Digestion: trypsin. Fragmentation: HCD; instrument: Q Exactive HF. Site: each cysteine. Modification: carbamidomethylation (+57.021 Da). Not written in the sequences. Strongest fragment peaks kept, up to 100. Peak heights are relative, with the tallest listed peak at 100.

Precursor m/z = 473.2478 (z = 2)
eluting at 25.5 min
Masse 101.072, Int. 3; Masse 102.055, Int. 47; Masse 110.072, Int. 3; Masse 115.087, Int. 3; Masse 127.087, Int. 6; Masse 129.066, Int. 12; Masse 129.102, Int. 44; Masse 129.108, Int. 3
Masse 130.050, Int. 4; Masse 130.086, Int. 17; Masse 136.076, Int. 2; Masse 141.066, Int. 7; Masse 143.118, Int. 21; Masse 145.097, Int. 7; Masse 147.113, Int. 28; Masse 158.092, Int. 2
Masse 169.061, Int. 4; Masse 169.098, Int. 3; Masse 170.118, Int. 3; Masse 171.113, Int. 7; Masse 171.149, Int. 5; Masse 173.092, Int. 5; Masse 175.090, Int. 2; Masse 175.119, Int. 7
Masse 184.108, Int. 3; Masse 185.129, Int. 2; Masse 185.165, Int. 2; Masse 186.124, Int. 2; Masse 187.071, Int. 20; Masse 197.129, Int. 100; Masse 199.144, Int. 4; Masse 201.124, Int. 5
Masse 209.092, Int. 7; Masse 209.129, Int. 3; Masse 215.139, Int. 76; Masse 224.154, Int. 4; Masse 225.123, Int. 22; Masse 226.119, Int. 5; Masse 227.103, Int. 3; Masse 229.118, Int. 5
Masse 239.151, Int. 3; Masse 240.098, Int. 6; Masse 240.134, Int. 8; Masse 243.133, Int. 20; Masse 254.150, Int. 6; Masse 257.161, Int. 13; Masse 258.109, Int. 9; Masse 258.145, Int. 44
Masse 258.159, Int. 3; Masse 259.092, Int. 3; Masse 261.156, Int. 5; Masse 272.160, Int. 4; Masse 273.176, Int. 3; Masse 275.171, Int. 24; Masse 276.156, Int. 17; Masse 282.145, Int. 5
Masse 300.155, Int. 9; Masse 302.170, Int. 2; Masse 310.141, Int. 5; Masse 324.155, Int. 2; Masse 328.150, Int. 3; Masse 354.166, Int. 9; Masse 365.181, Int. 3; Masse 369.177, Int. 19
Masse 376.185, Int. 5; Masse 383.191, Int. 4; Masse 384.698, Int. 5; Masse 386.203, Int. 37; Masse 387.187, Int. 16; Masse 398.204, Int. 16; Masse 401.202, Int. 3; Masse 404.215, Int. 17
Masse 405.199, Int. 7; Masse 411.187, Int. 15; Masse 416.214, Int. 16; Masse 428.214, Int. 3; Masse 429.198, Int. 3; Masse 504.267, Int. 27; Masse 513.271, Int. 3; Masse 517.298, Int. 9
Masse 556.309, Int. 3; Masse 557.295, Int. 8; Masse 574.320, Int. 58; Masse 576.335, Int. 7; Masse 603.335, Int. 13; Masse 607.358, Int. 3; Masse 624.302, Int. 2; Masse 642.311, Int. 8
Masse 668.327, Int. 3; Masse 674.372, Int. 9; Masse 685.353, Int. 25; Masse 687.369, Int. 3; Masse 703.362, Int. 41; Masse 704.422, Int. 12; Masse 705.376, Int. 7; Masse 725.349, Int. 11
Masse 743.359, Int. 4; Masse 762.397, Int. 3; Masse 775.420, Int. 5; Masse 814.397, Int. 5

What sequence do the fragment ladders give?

The neutral mass is 944.481 Da for the 2+ precursor at m/z 473.2478.

The y series is read from the C-terminus and starts from water plus a proton (19.018):
y1 147.113: +128.095 = K
y2 275.171: +128.058 = Q
y3 404.215: +129.044 = E
y4 517.298: +113.083 = L/I
y5 574.320: +57.022 = G
y6 703.362: +129.042 = E
Taking the last y ion from MH+ leaves 242.13 = a gap consistent with E + L/I, or K + N

Take a proton (1.007) as the start and read the b series from the N-terminus:
b2 243.133: +242.126 = a gap consistent with E + L/I, or K + N
b 429.198: +186.065 = a gap consistent with W, or A + D, or E + G

So far the sequence reads {242.126}EGLEQK, with masses in place of the unread parts. L = Leu or Ile.

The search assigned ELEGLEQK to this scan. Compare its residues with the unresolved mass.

242.126 = EL (calculated 242.127)
Calculated mass 944.481 Da; observed 944.481 Da.

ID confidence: secure
Identified fragments:
101.072 imm. Q
102.055 a1
129.102 y1-H2O
130.086 y1-NH3
143.118 internal-GL-CO
147.113 y1
169.061 internal-EG-H2O
171.113 internal-GL
187.071 internal-EG
215.139 a2
225.123 b2-H2O
240.098 internal-EQ-H2O
243.133 b2
257.161 y2-H2O
258.109 internal-EQ
258.145 y2-NH3
275.171 y2
282.145 internal-LEG-H2O
300.155 internal-LEG
354.166 b3-H2O
386.203 y3-H2O
387.187 y3-NH3
401.202 a4
404.215 y3
411.187 b4-H2O
428.214 internal-GLEQ
429.198 b4
517.298 y4
556.309 y5-H2O
557.295 y5-NH3
574.320 y5
685.353 y6-H2O
703.362 y6